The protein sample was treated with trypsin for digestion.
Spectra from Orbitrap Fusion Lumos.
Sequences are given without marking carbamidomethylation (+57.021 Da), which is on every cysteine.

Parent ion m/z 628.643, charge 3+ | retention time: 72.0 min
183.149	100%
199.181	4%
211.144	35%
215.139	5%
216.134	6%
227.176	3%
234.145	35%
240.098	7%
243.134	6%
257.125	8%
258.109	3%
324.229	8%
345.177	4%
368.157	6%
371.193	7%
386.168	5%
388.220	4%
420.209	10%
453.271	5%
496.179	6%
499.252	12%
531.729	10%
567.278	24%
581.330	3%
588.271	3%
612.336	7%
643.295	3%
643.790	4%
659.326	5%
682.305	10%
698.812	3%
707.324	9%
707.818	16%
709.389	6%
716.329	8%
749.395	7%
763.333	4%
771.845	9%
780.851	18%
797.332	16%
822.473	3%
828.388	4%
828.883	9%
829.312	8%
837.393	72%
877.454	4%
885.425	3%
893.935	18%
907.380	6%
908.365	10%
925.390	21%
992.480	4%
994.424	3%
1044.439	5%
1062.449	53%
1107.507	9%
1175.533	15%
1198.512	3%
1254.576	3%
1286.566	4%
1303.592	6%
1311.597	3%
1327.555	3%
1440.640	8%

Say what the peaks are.
| m/z | ion |
|---|---|
| 234.145 | y2+ +SK |
| 420.209 | y4+ +GE |
| 567.278 | y5+ +F |
| 682.305 | y6+ +D |
| 797.332 | y7+ +D |
| 925.390 | y8+ +Q |
| 1062.449 | y9+ +H |
| 531.729 | y9++ |
| 1175.533 | y10+ +I |
| 588.271 | y10++ |
| 1303.592 | y11+ +Q |
| 716.329 | y12++ +Q |
| 780.851 | y13++ +E |
| 837.393 | y14++ +L |
| 893.935 | y15++ +I |
| 211.144 | b2+ +PI |
| 324.229 | b3+ +L |
| 453.271 | b4+ +E |
| 581.330 | b5+ +Q |
| 709.389 | b6+ +Q |
| 822.473 | b7+ +I |
| 659.326 | b11++ |
| 216.134 | y2-H2O+ |
| 345.177 | y3-H2O+ |
| 907.380 | y8-H2O+ |
| 908.365 | y8-NH3+ |
| 1044.439 | y9-H2O+ |
| 1286.566 | y11-NH3+ |
| 643.295 | y11-H2O++ |
| 643.790 | y11-NH3++ |
| 707.324 | y12-H2O++ |
| 707.818 | y12-NH3++ |
| 771.845 | y13-H2O++ |
| 828.388 | y14-H2O++ |
| 828.883 | y14-NH3++ |
| 885.425 | y15-NH3++ |
| 183.149 | a2+ |
| 199.181 | IL-CO internal |
| 215.139 | LE-CO internal |
| 227.176 | IL internal |
| 240.098 | EQ-H2O internal |
| 243.134 | LE internal |
| 257.125 | QQ internal |
| 258.109 | EQ internal |
| 368.157 | EQQ-H2O internal |
| 371.193 | LEQ internal |
| 386.168 | EQQ internal |
| 496.179 | HQDD internal |
| 499.252 | LEQQ internal |

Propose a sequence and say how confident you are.
PILEQQIHQDDFGESK (confidence 99%)

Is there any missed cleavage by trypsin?
The peptide contains none.

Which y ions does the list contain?
y2, y4, y5, y6, y7, y8, y9, y10, y11, y12, y13, y14 and y15.